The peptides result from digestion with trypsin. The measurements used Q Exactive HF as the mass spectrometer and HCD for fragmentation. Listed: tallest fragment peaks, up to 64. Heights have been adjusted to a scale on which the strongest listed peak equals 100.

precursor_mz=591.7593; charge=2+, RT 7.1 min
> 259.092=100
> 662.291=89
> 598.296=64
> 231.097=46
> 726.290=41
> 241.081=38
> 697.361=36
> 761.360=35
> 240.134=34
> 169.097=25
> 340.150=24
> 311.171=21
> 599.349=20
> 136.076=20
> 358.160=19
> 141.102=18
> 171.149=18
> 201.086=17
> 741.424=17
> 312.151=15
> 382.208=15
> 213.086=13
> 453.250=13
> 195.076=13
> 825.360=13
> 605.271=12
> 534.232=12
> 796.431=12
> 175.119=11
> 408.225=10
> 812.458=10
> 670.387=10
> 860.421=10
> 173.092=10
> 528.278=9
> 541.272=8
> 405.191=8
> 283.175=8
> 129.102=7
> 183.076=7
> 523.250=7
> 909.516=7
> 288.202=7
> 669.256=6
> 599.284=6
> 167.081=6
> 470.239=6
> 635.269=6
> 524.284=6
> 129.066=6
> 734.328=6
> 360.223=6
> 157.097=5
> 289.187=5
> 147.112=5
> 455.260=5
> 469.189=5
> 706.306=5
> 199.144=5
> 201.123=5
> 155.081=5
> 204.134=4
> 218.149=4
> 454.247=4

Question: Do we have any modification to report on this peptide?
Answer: Reportable modification: yes; oxidation on M8 and oxidation on M9.

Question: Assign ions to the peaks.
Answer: {"y1": 175.119, "y3": 469.189, "y6": 726.290, "y7": 825.360, "b2": 259.092, "b3": 358.160, "y3-CH4SO": 405.191, "y4-CH4SO": 534.232, "y5-CH4SO": 605.271, "y6-CH4SO": 662.291, "y7-CH4SO": 761.360, "b2-H2O": 241.081, "b3-H2O": 340.150, "a2": 231.097}

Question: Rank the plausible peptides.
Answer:
1. EEVVGAEM(ox)M(ox)R, probability 99%

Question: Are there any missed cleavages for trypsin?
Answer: None present.